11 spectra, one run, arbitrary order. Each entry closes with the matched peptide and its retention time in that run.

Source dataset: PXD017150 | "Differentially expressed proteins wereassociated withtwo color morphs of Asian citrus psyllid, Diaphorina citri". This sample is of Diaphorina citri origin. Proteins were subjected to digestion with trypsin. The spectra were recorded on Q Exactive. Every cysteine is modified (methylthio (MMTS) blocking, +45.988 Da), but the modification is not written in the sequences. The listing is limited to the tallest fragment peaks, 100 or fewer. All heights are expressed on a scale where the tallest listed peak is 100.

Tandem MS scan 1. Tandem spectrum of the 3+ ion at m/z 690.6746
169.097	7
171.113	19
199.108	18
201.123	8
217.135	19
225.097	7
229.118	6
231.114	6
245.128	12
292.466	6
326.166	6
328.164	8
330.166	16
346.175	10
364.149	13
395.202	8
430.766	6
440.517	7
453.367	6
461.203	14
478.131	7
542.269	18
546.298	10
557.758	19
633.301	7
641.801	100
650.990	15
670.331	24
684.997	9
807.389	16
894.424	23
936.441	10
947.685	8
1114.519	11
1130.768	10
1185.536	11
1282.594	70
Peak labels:
395.202: y3
542.269: y4
670.331: y5
807.389: y6
894.424: y7
1114.519: y9
557.758: y9^2
1185.536: y10
1282.594: y11
641.801: y11^2
936.441: y16^2
199.108: b2
346.175: b3
328.164: b3-H2O
171.113: a2
684.997: precursor-NH3^3
169.097: internal PA
201.123: internal DL-CO
217.135: internal PF-CO
225.097: internal SH
229.118: internal DL
245.128: internal PF
330.166: internal TDL
364.149: internal FTD
461.203: internal PFTD
Possible peptides:
1) TPFTDLLPAGYSHQFYGR, 0.99
Retention time: 60.8 min

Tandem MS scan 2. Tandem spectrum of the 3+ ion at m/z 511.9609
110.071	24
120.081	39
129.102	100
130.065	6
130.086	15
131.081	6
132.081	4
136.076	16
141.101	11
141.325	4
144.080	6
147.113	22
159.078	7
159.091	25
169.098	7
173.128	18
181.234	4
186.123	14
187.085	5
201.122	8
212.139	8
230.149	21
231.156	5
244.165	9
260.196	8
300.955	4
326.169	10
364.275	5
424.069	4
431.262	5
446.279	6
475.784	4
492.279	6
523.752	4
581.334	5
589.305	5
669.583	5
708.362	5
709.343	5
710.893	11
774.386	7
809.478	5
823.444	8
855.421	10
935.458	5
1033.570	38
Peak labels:
147.113: y1
260.196: y2
446.279: y3
1033.570: y8
581.334: y9^2
710.893: y12^2
201.122: b2
129.102: y1-H2O
130.086: y1-NH3
173.128: a2
244.165: a3
326.169: internal PLD
774.386: internal PLDVYW
136.076: immonium Y
159.091: immonium W
Possible peptides:
1) ISATKPLDVYWLK, 0.99
Retention time: 52.4 min

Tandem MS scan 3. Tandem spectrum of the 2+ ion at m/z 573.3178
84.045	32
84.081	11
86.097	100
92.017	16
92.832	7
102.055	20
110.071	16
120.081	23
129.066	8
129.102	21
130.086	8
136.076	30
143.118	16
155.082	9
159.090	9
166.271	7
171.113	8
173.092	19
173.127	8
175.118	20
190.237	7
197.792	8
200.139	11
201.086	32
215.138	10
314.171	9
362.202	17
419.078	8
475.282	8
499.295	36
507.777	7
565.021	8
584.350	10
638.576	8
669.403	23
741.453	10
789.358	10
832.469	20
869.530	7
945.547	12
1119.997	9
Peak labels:
175.118: y1
499.295: y4
669.403: y6
832.469: y7
945.547: y8
201.086: b2
314.171: b3
173.092: a2
143.118: internal GI-CO
171.113: internal GI
84.045: immonium E-H2O
86.097: immonium L/I
102.055: immonium E
136.076: immonium Y
Possible peptides:
1) AELYGIPQVR, 0.99
Retention time: 41.8 min

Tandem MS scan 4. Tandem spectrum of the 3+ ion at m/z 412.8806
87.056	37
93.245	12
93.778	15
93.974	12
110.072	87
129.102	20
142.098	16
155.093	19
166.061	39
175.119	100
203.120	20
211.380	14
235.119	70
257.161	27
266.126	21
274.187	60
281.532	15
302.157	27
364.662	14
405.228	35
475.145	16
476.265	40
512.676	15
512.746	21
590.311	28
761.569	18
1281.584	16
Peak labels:
175.119: y1
274.187: y2
405.228: y3
203.120: y3^2
476.265: y4
590.311: y5
257.161: y2-NH3
235.119: internal PH
266.126: internal HQ
87.056: immonium N
110.072: immonium H
Possible peptides:
1) VPHQNANAMVR, 0.99
Retention time: 11.5 min

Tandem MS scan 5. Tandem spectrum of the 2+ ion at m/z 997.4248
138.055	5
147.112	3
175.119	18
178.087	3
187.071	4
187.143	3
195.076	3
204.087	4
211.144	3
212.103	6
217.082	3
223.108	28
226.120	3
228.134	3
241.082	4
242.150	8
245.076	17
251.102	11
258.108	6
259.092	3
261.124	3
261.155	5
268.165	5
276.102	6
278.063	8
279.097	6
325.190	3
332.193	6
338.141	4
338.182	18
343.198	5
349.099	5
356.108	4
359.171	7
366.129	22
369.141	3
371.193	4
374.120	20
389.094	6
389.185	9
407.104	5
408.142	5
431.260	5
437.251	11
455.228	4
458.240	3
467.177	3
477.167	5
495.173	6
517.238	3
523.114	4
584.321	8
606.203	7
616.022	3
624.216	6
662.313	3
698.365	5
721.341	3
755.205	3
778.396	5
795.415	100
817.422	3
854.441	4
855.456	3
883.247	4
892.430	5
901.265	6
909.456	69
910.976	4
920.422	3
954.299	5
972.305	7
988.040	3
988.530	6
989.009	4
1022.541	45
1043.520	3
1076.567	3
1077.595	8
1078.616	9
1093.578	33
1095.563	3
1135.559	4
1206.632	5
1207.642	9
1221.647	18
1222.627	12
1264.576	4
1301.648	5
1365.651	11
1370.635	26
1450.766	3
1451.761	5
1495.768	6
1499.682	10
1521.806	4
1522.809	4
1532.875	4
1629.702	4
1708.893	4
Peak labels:
175.119: y1
338.182: y2
437.251: y3
584.321: y4
698.365: y5
795.415: y6
909.456: y7
1022.541: y8
1093.578: y9
1221.647: y10
1370.635: y11
1499.682: y12
251.102: b2
366.129: b3
495.173: b4
624.216: b5
901.265: b7
972.305: b8
778.396: y6-NH3
892.430: y7-NH3
606.203: b5-H2O
755.205: b6-H2O
954.299: b8-H2O
223.108: a2
467.177: a4
212.103: internal NP
217.082: internal DE-CO
228.134: internal LN
241.082: internal EE-H2O
245.076: internal DE
259.092: internal EE
278.063: internal CQ
279.097: internal YD
325.190: internal LNP
349.099: internal CQA
356.108: internal DEE-H2O
359.171: internal PNF
374.120: internal DEE
389.094: internal ECQ-H2O
407.104: internal ECQ
408.142: internal YDE
458.240: internal PNFV
523.114: internal DEEC
Possible peptides:
1) SYDEECQALNPNFVYR, 0.99
Retention time: 59.2 min

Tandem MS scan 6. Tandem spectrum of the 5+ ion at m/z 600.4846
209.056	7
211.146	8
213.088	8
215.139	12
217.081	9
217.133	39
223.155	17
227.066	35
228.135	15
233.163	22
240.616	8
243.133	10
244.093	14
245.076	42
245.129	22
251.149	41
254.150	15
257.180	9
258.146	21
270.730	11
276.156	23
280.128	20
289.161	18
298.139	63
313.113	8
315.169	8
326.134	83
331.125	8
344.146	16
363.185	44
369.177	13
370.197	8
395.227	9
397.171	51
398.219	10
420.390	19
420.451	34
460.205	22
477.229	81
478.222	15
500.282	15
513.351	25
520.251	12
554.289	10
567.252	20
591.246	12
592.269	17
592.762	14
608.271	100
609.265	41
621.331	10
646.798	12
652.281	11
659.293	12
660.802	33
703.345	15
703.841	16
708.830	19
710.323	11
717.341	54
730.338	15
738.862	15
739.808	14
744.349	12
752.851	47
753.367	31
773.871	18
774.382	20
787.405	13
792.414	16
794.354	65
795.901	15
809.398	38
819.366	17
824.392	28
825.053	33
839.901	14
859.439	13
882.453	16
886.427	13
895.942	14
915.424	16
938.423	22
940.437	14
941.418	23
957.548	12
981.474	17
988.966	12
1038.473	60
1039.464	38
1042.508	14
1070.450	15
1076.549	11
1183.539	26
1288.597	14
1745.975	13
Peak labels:
276.156: y2
363.185: y3
477.229: y4
608.271: y5
794.354: y6
941.418: y7
1038.473: y8
1288.597: y10
988.966: y15^2
824.392: y19^3
245.076: b2
344.146: b3
258.146: y2-H2O
460.205: y4-NH3
591.246: y5-NH3
227.066: b2-H2O
326.134: b3-H2O
397.171: b4-H2O
915.424: b15-H2O^2
217.081: a2
313.113: internal NSE-H2O
331.125: internal NSE
Possible peptides:
1) EDVALNENHFYQHIHLPFWMNSEK, 0.99
Retention time: 73.2 min

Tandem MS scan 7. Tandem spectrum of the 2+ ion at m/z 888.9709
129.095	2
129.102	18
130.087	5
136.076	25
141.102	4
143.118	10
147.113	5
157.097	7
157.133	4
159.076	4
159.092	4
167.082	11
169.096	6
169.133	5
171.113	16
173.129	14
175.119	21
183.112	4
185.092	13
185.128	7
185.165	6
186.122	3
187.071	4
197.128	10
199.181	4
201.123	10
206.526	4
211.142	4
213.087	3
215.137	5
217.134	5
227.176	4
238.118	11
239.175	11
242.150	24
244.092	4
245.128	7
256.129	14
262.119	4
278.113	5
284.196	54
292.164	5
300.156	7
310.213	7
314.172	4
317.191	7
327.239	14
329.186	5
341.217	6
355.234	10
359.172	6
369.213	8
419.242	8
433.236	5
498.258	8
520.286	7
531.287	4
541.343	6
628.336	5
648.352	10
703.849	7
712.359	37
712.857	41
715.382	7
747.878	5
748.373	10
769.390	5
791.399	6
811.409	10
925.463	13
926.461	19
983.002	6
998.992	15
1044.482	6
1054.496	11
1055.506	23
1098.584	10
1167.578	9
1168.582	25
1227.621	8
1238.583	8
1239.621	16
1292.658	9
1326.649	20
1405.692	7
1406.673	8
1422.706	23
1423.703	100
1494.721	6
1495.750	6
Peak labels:
175.119: y1
419.242: y3
520.286: y4
648.352: y5
811.409: y6
925.463: y7
1054.496: y8
1167.578: y9
1422.706: y12
171.113: b2
284.196: b3
355.234: b4
1405.692: y12-NH3
1239.621: b12-H2O
143.118: a2
327.239: a4
238.118: internal APS-H2O
242.150: internal GLA
256.129: internal APS
314.172: internal ALE
369.213: internal LAPS
498.258: internal PSALE
136.076: immonium Y
Possible peptides:
1) LGLAPSALENYQTMLR, 0.99
Retention time: 63.0 min

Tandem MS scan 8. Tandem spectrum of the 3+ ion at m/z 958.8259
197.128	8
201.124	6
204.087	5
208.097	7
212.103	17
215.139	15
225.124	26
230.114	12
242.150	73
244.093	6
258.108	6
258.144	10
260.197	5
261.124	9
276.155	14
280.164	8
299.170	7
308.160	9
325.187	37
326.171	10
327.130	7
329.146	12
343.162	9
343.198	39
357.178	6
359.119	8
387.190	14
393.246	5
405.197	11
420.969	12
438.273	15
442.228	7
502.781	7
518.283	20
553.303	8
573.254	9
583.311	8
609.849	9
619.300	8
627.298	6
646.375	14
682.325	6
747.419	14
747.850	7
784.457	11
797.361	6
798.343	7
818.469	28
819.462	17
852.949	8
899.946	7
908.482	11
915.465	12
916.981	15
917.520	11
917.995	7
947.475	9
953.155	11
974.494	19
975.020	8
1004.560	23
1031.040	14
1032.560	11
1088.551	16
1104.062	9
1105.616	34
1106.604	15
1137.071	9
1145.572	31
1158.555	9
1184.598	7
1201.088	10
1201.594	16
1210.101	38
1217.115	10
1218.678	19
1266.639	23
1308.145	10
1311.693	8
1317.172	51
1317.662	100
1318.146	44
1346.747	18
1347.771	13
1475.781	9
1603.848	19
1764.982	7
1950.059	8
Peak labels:
276.155: y2
405.197: y3
518.283: y4
646.375: y5
747.419: y6
818.469: y7
917.520: y8
1004.560: y9
502.781: y9^2
1105.616: y10
553.303: y10^2
1218.678: y11
609.849: y11^2
1346.747: y12
1475.781: y13
1603.848: y14
852.949: y15^2
916.981: y16^2
974.494: y17^2
1031.040: y18^2
1088.551: y19^2
1145.572: y20^2
1210.101: y21^2
1266.639: y22^2
1317.172: y23^2
242.150: b2
343.198: b3
258.144: y2-H2O
387.190: y3-H2O
908.482: y16-NH3^2
1137.071: y20-NH3^2
1201.088: y21-H2O^2
1201.594: y21-NH3^2
1308.145: y23-H2O^2
225.124: b2-NH3
325.187: b3-H2O
326.171: b3-NH3
438.273: b4-H2O
797.361: b7-NH3
953.155: precursor-NH3^3
197.128: internal TI-H2O
212.103: internal QT-H2O
215.139: internal TI
230.114: internal QT
244.093: internal EN
258.108: internal QE
343.162: internal NDL
357.178: internal IEN
359.119: internal END
Possible peptides:
1) IQTIENDLDQTQEQLTSVATKLEEK, 0.99
Retention time: 70.9 min

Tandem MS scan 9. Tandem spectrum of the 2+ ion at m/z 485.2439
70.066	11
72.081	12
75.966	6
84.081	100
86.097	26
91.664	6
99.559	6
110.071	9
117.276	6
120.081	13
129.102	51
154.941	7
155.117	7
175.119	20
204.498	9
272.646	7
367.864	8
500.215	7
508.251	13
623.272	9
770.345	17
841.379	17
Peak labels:
175.119: y1
508.251: y4
623.272: y5
770.345: y6
841.379: y7
84.081: immonium K-NH3
120.081: immonium F
Possible peptides:
1) KAFDAFDR, 0.99
Retention time: 22.6 min

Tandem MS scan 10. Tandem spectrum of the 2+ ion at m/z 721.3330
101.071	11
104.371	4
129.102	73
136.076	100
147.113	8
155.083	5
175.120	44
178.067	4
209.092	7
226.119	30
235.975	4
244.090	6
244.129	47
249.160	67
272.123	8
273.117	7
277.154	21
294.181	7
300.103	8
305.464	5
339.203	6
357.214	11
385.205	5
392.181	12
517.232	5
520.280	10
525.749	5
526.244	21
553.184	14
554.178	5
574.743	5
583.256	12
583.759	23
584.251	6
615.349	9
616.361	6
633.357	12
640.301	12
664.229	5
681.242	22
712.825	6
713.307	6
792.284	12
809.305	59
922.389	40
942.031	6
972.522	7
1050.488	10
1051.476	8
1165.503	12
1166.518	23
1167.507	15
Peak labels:
175.120: y1
553.184: y4
681.242: y5
809.305: y6
922.389: y7
1050.488: y8
525.749: y8^2
1165.503: y9
583.256: y9^2
277.154: b2
392.181: b3
520.280: b4
633.357: b5
273.117: y2-NH3
664.229: y5-NH3
792.284: y6-NH3
517.232: y8-NH3^2
574.743: y9-NH3^2
615.349: b5-H2O
249.160: a2
712.825: precursor-NH3^2
244.129: internal DK
357.214: internal LDK
101.071: immonium Q
136.076: immonium Y
Possible peptides:
1) YLDKLQQCNDR, 0.99
Retention time: 28.1 min

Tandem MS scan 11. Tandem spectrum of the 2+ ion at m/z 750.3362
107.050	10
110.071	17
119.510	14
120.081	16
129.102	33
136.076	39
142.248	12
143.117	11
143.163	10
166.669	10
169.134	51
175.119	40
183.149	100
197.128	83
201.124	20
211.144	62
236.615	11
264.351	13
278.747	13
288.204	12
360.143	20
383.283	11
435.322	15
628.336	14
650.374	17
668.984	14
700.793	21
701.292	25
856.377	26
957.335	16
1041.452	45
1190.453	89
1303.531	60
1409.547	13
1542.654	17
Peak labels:
175.119: y1
288.204: y2
856.377: y6
1041.452: y8
1190.453: y9
1303.531: y10
700.793: y11^2
197.128: b2
169.134: a2
183.149: internal PL-CO
211.144: internal PL
136.076: immonium Y
701.292: y11^2 isotope
Possible peptides:
1) VPLCGQCYQQIR, 0.99
Retention time: 56.3 min